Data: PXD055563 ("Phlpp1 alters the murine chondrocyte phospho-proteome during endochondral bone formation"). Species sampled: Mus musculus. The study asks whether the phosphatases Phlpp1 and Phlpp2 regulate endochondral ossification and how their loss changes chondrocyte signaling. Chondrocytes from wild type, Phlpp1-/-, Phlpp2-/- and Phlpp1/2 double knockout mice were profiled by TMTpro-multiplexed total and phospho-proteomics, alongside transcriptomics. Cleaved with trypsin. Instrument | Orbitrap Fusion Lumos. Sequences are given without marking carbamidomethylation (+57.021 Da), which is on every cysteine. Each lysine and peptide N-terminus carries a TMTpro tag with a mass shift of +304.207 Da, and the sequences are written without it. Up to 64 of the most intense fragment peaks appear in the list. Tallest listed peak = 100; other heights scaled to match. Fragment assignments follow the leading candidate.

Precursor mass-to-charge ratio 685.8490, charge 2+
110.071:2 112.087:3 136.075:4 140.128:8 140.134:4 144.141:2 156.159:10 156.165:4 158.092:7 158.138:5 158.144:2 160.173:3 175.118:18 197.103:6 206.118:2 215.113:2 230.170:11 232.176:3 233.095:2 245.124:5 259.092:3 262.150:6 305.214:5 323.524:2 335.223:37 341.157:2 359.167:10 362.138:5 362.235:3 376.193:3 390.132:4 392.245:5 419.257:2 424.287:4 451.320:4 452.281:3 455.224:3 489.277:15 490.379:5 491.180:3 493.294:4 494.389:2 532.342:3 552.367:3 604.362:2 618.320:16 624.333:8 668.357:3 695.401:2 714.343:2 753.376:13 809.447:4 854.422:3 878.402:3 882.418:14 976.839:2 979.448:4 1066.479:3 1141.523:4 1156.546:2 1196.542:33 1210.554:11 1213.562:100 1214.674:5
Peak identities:
ion	m/z
y1 +R	175.12
y2 +S	262.15
y3 +N	376.19
y4 +L	489.28
y5 +E	618.32
y7 +MQ[+0.9840]	878.40
y8 +T	979.45
b1 +S	392.25
b2 +T	493.29
b3 +M	624.33
b4 +Q[+0.9840]	753.38
b5 +E	882.42
y1-NH3	158.09
y2-NH3	245.12
y3-NH3	359.17
a5	854.42
int(TMQ[+0.9840])	362.14
int(MQ[+0.9840]E)	390.13
int(TMQ[+0.9840]E)	491.18
immonium R-NH3	112.09
tag ion	305.21
Match: STMQ[+0.9840]ELNSR
How sure: 99%
Elemental formula: C49[13C]7H96N14[15N]2O21S | Precursor error: +0.2 ppm | Explained intensity: 33% | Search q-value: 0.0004 | From protein: Keratin, type I cytoskeletal 9 (KRT9, P35527) | Organism: Homo sapiens | Measured neutral mass: 1369.683 Da | Stretches of unproven order: none